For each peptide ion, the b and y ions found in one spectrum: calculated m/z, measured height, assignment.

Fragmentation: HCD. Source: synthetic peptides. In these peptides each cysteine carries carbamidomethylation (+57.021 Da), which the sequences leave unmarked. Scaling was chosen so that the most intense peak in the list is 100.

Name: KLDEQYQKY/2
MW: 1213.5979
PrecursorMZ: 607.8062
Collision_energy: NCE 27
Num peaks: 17
182.08 18 y1
242.19 13 b2
310.18 80 y2
357.21 20 b3
389.19 2 b6 2+
438.23 11 y3
486.26 11 b4
517.27 9 b8 2+
601.30 15 y4
614.31 27 b5
729.36 9 y5
777.38 45 b6
858.40 16 y6
905.44 100 b7
973.43 44 y7
1033.53 15 b8
1086.51 35 y8

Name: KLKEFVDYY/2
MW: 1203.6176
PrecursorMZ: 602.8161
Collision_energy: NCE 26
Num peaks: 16
182.08 62 y1
242.19 8 b2
345.14 83 y2
370.28 8 b3
430.75 25 b7 2+
460.17 10 y3
499.32 8 b4
512.28 70 b8 2+
559.24 2 y4
646.39 12 b5
706.31 2 y5
745.46 48 b6
860.49 100 b7
963.45 15 y7
1023.55 58 b8
1076.53 15 y8

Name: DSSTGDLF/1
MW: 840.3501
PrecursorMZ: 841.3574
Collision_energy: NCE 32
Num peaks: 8
166.09 32 y1
203.07 100 b2
279.17 68 y2
290.10 26 b3
391.15 21 b4
448.17 40 b5
563.19 89 b6
676.28 26 b7

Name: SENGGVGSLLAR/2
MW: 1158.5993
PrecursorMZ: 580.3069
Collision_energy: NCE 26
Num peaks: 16
175.12 5 y1
217.08 28 b2
246.16 10 y2
331.12 6 b3
359.24 8 y3
388.15 5 b4
445.17 4 b5
472.27 7 y10 2+
472.32 5 y4
544.24 5 b6
559.36 10 y5
616.38 100 y6
715.45 18 y7
772.47 22 y8
829.49 31 y9
943.53 38 y10

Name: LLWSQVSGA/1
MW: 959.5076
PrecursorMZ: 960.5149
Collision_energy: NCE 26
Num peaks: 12
227.18 14 b2
234.11 5 y3
333.18 13 y4
413.25 32 b3
461.24 25 y5
500.29 28 b4
548.27 23 y6
628.35 62 b5
727.41 100 b6
734.35 24 y7
814.45 24 b7
871.47 13 b8

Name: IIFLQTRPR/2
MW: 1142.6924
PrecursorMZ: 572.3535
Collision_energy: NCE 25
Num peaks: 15
175.12 45 y1
227.18 62 b2
272.17 45 y2
374.24 31 b3
385.74 11 y6 2+
459.27 100 y7 2+
487.33 13 b4
515.81 25 y8 2+
529.32 17 y4
615.39 11 b5
657.38 22 y5
770.46 13 y6
872.54 49 b7
917.53 46 y7
969.59 12 b8

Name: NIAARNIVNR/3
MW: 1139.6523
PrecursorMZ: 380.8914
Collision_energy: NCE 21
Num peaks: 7
228.13 4 b2
289.16 2 y2
370.21 2 b4
388.23 4 y3
421.75 10 y7 2+
457.27 100 y8 2+
513.81 5 y9 2+

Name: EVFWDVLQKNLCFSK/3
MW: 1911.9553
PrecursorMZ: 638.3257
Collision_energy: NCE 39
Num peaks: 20
147.11 59 y1
229.12 63 b2
234.14 91 y2
376.19 5 b3
381.21 64 y3
448.74 5 y7 2+
512.77 7 y8 2+
541.24 84 y4
569.31 31 y9 2+
618.84 21 y10 2+
654.33 44 y5
676.36 36 y11 2+
768.37 100 y6
776.36 4 b6
842.93 4 y13 2+
896.47 88 y7
1024.52 34 y8
1137.61 47 y9
1236.68 8 y10
1351.70 14 y11

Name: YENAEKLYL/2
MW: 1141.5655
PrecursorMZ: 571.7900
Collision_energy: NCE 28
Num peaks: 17
132.10 40 y1
293.11 97 b2
295.17 42 y2
407.16 21 b3
424.71 3 b7 2+
425.74 3 y7 2+
478.19 10 b4
490.26 3 y8 2+
536.34 20 y4
607.24 11 b5
665.39 27 y5
735.33 13 b6
736.42 24 y6
848.41 77 b7
850.47 100 y7
979.51 27 y8
1011.48 32 b8

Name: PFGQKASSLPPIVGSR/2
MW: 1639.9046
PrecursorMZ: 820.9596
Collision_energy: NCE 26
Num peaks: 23
175.12 6 y1
245.13 3 b2
302.15 3 b3
319.17 11 y3
418.24 6 y4
430.21 21 b4
558.30 26 b5
628.38 6 y6
629.34 23 b6
670.39 2 y13 2+
698.90 25 y14 2+
716.37 14 b7
725.43 100 y7
772.43 14 y15 2+
838.51 16 y8
916.49 61 b9
925.55 21 y9
1012.58 48 y10
1083.62 55 y11
1211.71 21 y12
1223.68 2 b12
1322.75 2 b13
1396.79 3 y14

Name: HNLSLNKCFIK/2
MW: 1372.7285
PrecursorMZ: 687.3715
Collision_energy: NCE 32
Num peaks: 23
147.11 45 y1
252.11 100 b2
260.20 18 y2
365.19 30 b3
404.23 4 b7 2+
407.27 10 y3
452.23 7 b4
484.24 13 b8 2+
557.78 14 b9 2+
565.31 7 b5
567.30 24 y4
614.32 13 b10 2+
618.84 18 y10 2+
679.35 36 b6
695.39 10 y5
807.45 10 b7
809.43 10 y6
922.52 12 y7
967.48 4 b8
1009.55 33 y8
1114.55 6 b9
1122.63 38 y9
1236.68 34 y10

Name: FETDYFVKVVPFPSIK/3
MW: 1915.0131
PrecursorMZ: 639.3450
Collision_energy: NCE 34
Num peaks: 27
147.11 16 y1
260.20 13 y2
277.12 50 b2
344.71 6 y6 2+
347.23 6 y3
378.17 4 b3
444.28 86 y4
493.19 4 b4
507.82 4 y9 2+
557.36 2 y10 2+
591.35 10 y5
630.89 5 y11 2+
656.26 8 b5
688.40 100 y6
712.42 13 y12 2+
769.93 5 y13 2+
787.47 32 y7
803.32 4 b6
820.46 33 y14 2+
884.98 12 y15 2+
886.54 27 y8
902.39 5 b7
1014.63 31 y9
1030.49 2 b8
1113.70 14 y10
1129.56 5 b9
1260.77 4 y11

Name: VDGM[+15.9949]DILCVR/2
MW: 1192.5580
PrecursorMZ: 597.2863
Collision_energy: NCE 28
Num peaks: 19
175.12 19 y1
215.10 23 b2
272.12 16 b3
274.19 14 y2
419.16 9 b4
434.22 52 y3
461.73 8 y7 2+
490.24 13 y8 2+
534.19 8 b5
547.30 100 y4
547.75 9 y9 2+
647.27 5 b6
660.39 30 y5
760.35 2 b7
775.41 63 y6
920.39 2 b8
922.45 6 y7
979.47 31 y8
1094.50 22 y9

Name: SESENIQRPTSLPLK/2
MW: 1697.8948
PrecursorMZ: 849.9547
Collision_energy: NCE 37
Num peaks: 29
147.11 53 y1
217.08 38 b2
260.20 30 y2
304.11 11 b3
357.25 100 y3
433.16 4 b4
470.33 7 y4
472.73 2 b8 2+
547.20 7 b5
557.37 2 y5
571.78 2 b10 2+
615.29 6 b11 2+
633.88 4 y11 2+
660.28 8 b6
671.83 2 b12 2+
698.40 2 y12 2+
741.92 7 y13 2+
755.47 9 y7
788.34 2 b7
911.57 11 y8
944.44 19 b8
1039.63 16 y9
1142.54 4 b10
1152.71 7 y10
1229.58 20 b11
1342.66 38 b12
1395.80 2 y12
1482.83 4 y13
1552.80 3 b14